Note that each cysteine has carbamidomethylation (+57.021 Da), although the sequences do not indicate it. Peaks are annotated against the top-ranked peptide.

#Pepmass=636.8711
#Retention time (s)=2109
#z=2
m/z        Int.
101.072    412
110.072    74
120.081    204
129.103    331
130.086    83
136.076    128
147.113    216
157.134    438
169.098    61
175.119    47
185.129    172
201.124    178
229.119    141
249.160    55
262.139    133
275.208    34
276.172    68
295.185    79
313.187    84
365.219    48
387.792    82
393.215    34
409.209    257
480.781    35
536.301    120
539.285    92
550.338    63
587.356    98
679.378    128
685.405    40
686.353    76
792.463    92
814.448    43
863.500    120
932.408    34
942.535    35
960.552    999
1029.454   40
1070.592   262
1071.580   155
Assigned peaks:
- 147.113: y1
- 275.208: y2
- 550.338: y4
- 679.378: y5
- 792.463: y6
- 863.500: y7
- 960.552: y8
- 480.781: y8 2+
- 185.129: b2
- 313.187: b3
- 129.103: y1-H2O
- 130.086: y1-NH3
- 942.535: y8-H2O
- 1070.592: y9-H2O
- 1071.580: y9-NH3
- 536.301: y9-NH3 2+
- 393.215: b4-NH3
- 157.134: a2
- 169.098: internal PA
- 276.172: internal FK
- 539.285: internal PALEQ
- 686.353: internal PALEQF
- 101.072: imm(Q)
- 120.081: imm(F)
Best hit: AIQPALEQFKK - almost certain, 99%
PTMs: none
Formula: C59H97N15O16
Calculated mass: 1271.7238 Da
Bond coverage: 8 of 10
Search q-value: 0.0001
From protein: Glutamate racemase (murI, A0A0B7GWP5)
Residues: 170-180
Stretches of unproven order: A1-I2, Q8-F9

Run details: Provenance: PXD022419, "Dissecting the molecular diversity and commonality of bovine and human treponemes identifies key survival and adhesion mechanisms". Sample conditions: organism: Treponema phagedenis; material: cell pellet. The sample was digested using trypsin. The instrument was Q Exactive.